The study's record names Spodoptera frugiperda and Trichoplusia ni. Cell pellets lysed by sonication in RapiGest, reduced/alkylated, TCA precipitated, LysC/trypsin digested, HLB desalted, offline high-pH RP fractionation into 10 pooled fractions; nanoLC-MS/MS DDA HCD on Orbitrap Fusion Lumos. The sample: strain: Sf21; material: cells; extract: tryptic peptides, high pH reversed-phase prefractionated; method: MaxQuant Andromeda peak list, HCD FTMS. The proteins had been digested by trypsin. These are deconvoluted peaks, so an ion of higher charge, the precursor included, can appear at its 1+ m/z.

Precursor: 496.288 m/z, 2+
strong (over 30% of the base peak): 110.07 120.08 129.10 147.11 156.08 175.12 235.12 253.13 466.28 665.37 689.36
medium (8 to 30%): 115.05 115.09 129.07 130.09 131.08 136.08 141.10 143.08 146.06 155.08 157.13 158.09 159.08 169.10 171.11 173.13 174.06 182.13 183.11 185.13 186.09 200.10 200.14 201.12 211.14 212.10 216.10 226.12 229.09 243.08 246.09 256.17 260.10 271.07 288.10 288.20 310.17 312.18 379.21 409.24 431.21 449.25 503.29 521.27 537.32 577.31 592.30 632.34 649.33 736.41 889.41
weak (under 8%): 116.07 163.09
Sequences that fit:
- AALAGAAPPPR [0.99]
Mods: none; Monoisotopic mass: 990.5611 Da; Explained intensity: 19%; Protein match: E3 ubiquitin-protein ligase listerin (LOC126912747, A0A9R0EBW1); Species: Spodoptera frugiperda; Measured neutral mass: 990.561 Da; Termini: one end was not made by the enzyme
Assignments: {"a2": 115.09, "b2": 143.08, "y1-NH3": 158.09, "y1": 175.12, "b3": 256.17, "y4-NH3": 449.25, "y4": 466.28, "y5": 537.32, "y7": 665.37, "y8": 736.41}